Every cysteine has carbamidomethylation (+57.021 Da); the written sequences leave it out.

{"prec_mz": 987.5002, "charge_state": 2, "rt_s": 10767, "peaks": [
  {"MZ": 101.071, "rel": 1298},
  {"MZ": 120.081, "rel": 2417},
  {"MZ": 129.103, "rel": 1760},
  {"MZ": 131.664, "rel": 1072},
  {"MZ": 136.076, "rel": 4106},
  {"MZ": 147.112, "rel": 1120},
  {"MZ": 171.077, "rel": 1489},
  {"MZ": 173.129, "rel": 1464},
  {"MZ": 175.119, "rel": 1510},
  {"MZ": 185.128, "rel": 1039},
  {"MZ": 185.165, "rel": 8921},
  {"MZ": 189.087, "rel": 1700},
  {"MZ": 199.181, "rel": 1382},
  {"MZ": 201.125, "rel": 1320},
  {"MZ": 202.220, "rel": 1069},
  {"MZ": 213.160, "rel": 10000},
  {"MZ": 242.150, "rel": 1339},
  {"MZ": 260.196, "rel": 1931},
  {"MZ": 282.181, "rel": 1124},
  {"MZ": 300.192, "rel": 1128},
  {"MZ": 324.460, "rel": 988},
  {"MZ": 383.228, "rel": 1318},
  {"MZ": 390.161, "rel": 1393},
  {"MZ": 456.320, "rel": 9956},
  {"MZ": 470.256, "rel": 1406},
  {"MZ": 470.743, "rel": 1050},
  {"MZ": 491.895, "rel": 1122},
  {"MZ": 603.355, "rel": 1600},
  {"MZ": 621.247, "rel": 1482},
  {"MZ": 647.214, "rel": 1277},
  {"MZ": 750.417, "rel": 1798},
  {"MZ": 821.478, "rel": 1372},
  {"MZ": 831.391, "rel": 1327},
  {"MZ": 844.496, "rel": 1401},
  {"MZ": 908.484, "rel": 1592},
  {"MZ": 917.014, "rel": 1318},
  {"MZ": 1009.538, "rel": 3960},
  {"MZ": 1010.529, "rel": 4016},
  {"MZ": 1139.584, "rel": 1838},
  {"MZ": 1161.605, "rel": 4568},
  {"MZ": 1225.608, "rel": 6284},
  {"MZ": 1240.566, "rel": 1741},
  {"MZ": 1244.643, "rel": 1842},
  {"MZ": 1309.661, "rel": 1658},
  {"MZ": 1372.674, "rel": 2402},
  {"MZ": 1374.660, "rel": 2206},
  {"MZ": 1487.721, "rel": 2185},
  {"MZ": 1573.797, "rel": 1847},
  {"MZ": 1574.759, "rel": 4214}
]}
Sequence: IVSTSNFSETSAFM(ox)PVLK
Probability: 99%
Modified residues: oxidation on M14 | Monoisotopic mass: 1972.9816 Da | Precursor error: +2.2 ppm | Backbone bonds with an ion: 11 of 17 | Protein match: Protein transport protein Sec31A (SEC31A, O94979) | Position in protein: 1192-1209 | Species: Homo sapiens | Neutral mass: 1972.986 Da
Peaks accounted for: y1+ (147.112) | y2+ (260.196) | y4+ (456.320) | y5+ (603.355) | y6+ (750.417) | y8+ (908.484) | y9+ (1009.538) | y11+ (1225.608) | y12+ (1372.674) | b2+ (213.160) | b3+ (300.192) | y1-H2O+ (129.103) | y8-CH4SO+ (844.496) | y11-CH4SO+ (1161.605) | b3-H2O+ (282.181) | b4-H2O+ (383.228) | b5-H2O+ (470.256) | a2+ (185.165) | internal-ST-H2O (171.077) | internal-ST (189.087) | internal-STSN (390.161) | immonium F (120.081)

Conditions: Sample source (organism): Homo sapiens. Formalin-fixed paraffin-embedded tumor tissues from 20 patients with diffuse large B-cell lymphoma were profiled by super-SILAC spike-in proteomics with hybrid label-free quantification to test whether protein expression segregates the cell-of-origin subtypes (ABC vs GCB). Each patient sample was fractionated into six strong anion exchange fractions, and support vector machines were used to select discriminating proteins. Conditions of this sample: material: formalin-fixed paraffin-embedded tumor tissue; clinical group: diffuse large B-cell lymphoma; mixed: patient tumor and super-SILAC cell line standard; extract: tryptic peptides, strong anion exchange fractionation. Fragmentation method: HCD.